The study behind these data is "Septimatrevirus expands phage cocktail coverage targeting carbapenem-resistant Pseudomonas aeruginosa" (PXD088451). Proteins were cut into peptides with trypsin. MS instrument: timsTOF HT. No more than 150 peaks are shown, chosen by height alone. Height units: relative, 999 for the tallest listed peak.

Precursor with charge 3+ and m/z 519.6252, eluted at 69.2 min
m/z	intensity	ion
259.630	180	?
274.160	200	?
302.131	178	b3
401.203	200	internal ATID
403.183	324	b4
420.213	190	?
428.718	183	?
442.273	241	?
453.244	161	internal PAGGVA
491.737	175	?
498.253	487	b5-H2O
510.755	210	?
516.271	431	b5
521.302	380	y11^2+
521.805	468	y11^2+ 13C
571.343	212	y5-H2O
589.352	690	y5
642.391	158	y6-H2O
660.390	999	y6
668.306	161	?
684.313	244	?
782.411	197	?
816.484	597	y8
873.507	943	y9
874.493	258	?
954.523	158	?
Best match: SDVTIPAGGVATIDIK
Estimated probability: 90%
PTMs: none
Chemical formula: C68H117N17O24
Calculated monoisotopic mass: 1555.8457 Da
Share of listed intensity explained: 72%
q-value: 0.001
Source protein: Baseplate protein J-like barrel domain-containing protein (A0A6M4B7M4)
Position in protein: 129-144